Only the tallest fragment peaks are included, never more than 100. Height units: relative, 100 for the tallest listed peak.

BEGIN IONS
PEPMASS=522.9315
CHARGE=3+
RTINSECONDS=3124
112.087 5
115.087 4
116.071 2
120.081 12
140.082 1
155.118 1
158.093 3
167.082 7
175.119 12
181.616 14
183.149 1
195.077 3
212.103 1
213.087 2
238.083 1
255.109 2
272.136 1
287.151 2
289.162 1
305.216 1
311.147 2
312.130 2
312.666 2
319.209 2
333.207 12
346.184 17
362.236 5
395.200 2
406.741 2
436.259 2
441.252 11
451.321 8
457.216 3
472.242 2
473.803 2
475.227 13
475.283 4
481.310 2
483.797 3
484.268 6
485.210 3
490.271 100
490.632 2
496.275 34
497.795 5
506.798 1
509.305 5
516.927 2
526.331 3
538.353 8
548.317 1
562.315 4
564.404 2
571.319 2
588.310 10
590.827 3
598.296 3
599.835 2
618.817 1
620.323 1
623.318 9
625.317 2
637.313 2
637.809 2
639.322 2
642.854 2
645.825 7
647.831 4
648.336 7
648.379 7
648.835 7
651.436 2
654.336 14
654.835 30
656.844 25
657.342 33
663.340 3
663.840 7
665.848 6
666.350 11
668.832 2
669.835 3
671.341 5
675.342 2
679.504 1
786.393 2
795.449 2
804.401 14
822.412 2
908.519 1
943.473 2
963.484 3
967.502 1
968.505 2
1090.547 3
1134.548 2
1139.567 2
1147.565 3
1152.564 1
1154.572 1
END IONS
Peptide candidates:
* [+304.2071]-GFRFS[+79.9663]IEGNR 99%
Monoisotopic mass: 1565.7676 Da
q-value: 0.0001
Protein: Sodium channel protein type 1 subunit alpha (Scn1a, A2APX8)
Residues: 533-542
Organism: Mus musculus
Neutral mass: 1565.773 Da
Residues the ladder does not order: none
Marked peaks: R-NH3 immonium at 112.087 | F immonium at 120.081 | y1-NH3 at 158.093 | y1 at 175.119 | y2-NH3 at 272.136 | y2 at 289.162 | intact tag at 305.216 | b3++ at 333.207 | y3 at 346.184 | b1 at 362.236 | b4++ at 406.741 | b5-H3PO4++ at 441.252 | y4-H2O at 457.216 | y4 at 475.227 | a2 at 481.310 | p-H3PO4+++ at 490.271 | b6-H3PO4++ at 497.795 | b2 at 509.305 | p-H2O+++ at 516.927 | b7-H3PO4++ at 562.315 | y5 at 588.310 | b8-H3PO4++ at 590.827 | b3-NH3 at 648.379 | b4-NH3 at 795.449 | y7-H3PO4 at 804.401

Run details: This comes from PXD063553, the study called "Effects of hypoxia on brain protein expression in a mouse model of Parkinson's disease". Species sampled: Mus musculus. Experimental condition: strain: C57BL/6J; material: substantia nigra; extract: phosphopeptide enrichment (Fe-NTA); method: TMTpro multiplex, Orbitrap LC-MS/MS; mixed conditions: alpha-synuclein monomer or preformed fibril injection, normoxia (21% oxygen) or hypoxia (11% oxygen). Protease used: trypsin. The peptide ions were fragmented by HCD.